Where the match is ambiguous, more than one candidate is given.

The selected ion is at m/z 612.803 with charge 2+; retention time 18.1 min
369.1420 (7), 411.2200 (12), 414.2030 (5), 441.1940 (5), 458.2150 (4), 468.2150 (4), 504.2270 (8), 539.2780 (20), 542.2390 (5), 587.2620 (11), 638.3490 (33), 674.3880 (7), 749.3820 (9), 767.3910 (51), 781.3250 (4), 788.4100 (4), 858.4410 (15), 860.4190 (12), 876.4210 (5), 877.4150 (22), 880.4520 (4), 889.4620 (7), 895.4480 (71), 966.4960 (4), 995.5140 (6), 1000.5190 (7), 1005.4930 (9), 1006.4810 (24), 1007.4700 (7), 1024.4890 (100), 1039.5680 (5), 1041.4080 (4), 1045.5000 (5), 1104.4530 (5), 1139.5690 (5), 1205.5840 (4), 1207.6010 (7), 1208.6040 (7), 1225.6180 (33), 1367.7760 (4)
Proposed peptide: SLEQEVQTYK - 0.99
Share of listed intensity explained: 63% | Bond coverage: 6 of 9 | Source protein: Autophagy-related protein 11 (PDIGIT_LOCUS13639, A0A9W4UPC5) | Position in protein: 713-722 | Taxon: Periconia digitata | Measured neutral mass: 1223.591 Da | Stretches of unproven order: S1-L2, T8-K10
Explained peaks:
- 411.2200: y3+
- 539.2780: y4+
- 638.3490: y5+
- 767.3910: y6+
- 895.4480: y7+
- 1024.4890: y8+
- 458.2150: b4+
- 587.2620: b5+
- 749.3820: y6-H2O+
- 1006.4810: y8-H2O+
- 1007.4700: y8-NH3+
- 504.2270: y8-NH3++
- 441.1940: b4-NH3+

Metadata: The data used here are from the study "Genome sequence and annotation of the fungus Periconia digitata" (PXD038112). The origin of the sample is Periconia digitata. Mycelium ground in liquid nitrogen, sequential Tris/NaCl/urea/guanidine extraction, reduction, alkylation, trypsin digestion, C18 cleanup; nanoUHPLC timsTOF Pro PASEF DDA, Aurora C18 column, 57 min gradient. The sample: strain: Y3 (CNCM I-4278); material: mycelium. The digestion used trypsin. Note that the instrument was timsTOF Pro.